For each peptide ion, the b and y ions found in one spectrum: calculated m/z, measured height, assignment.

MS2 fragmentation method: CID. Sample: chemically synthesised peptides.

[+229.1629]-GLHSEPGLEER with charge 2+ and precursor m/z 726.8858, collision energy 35
1) mz=287.1917; int=14; assignment=b1+
2) mz=304.1616; int=23; assignment=y2+
3) mz=377.2083; int=1; assignment=b5++
4) mz=400.2757; int=19; assignment=b2+
5) mz=433.2041; int=1; assignment=y3+
6) mz=454.2454; int=4; assignment=b7++
7) mz=510.7874; int=3; assignment=b8++
8) mz=527.2516; int=2; assignment=y9++
9) mz=537.3347; int=22; assignment=b3+
10) mz=546.2882; int=1; assignment=y4+
11) mz=575.3087; int=3; assignment=b9++
12) mz=603.3097; int=2; assignment=y5+
13) mz=624.3667; int=18; assignment=b4+
14) mz=639.8300; int=3; assignment=b10++
15) mz=700.3624; int=100; assignment=y6+
16) mz=753.4092; int=76; assignment=b5+
17) mz=829.4050; int=6; assignment=y7+
18) mz=850.4620; int=1; assignment=b6+
19) mz=907.4835; int=3; assignment=b7+
20) mz=916.4371; int=24; assignment=y8+
21) mz=1020.5676; int=6; assignment=b8+
22) mz=1053.4960; int=22; assignment=y9+
23) mz=1149.6101; int=28; assignment=b9+
24) mz=1166.5801; int=4; assignment=y10+
25) mz=1278.6527; int=13; assignment=b10+

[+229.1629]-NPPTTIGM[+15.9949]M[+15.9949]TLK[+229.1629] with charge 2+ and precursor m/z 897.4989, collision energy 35
1) mz=344.2131; int=39; assignment=b1+
2) mz=376.2757; int=15; assignment=y1+
3) mz=441.2659; int=6; assignment=b2+
4) mz=489.3598; int=6; assignment=y2+
5) mz=590.4075; int=6; assignment=y3+
6) mz=639.3663; int=3; assignment=b4+
7) mz=725.8960; int=100; assignment=y11++
8) mz=740.4140; int=9; assignment=b5+
9) mz=853.4981; int=18; assignment=b6+
10) mz=941.4998; int=12; assignment=y6+
11) mz=1054.5839; int=3; assignment=y7+
12) mz=1155.6315; int=3; assignment=y8+
13) mz=1353.7319; int=6; assignment=y10+
14) mz=1418.7220; int=6; assignment=b11+
15) mz=1450.7847; int=33; assignment=y11+

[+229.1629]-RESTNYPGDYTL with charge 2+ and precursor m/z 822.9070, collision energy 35
1) mz=386.2713; int=1; assignment=b1+
2) mz=490.7536; int=2; assignment=b6++
3) mz=515.3139; int=1; assignment=b2+
4) mz=539.2800; int=2; assignment=b7++
5) mz=568.2613; int=2; assignment=y5+
6) mz=625.3041; int=100; assignment=b9++
7) mz=665.3141; int=13; assignment=y6+
8) mz=706.8358; int=13; assignment=b10++
9) mz=757.3597; int=17; assignment=b11++
10) mz=817.4365; int=2; assignment=b5+
11) mz=980.4999; int=15; assignment=b6+
12) mz=1249.6011; int=2; assignment=b9+

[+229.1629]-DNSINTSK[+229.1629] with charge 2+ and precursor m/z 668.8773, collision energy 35
1) mz=345.1971; int=17; assignment=b1+
2) mz=376.2757; int=18; assignment=y1+
3) mz=459.2401; int=5; assignment=b2+
4) mz=463.3078; int=20; assignment=y2+
5) mz=496.7823; int=4; assignment=y7++
6) mz=546.2721; int=18; assignment=b3+
7) mz=564.3555; int=12; assignment=y3+
8) mz=659.3562; int=100; assignment=b4+
9) mz=678.3984; int=15; assignment=y4+
10) mz=773.3991; int=11; assignment=b5+
11) mz=791.4824; int=8; assignment=y5+
12) mz=874.4468; int=10; assignment=b6+
13) mz=878.5145; int=12; assignment=y6+
14) mz=961.4788; int=8; assignment=b7+
15) mz=992.5574; int=19; assignment=y7+

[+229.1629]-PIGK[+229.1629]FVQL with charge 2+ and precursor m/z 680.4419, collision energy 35
1) mz=427.7968; int=12; assignment=b4++
2) mz=440.3070; int=14; assignment=b2+
3) mz=497.3285; int=3; assignment=b3+
4) mz=501.3311; int=40; assignment=b5++
5) mz=550.8652; int=88; assignment=b6++
6) mz=614.8945; int=100; assignment=b7++
7) mz=854.5864; int=3; assignment=b4+
8) mz=863.5552; int=4; assignment=y5+
9) mz=920.5767; int=25; assignment=y6+
10) mz=1001.6548; int=5; assignment=b5+
11) mz=1033.6608; int=6; assignment=y7+
12) mz=1100.7233; int=7; assignment=b6+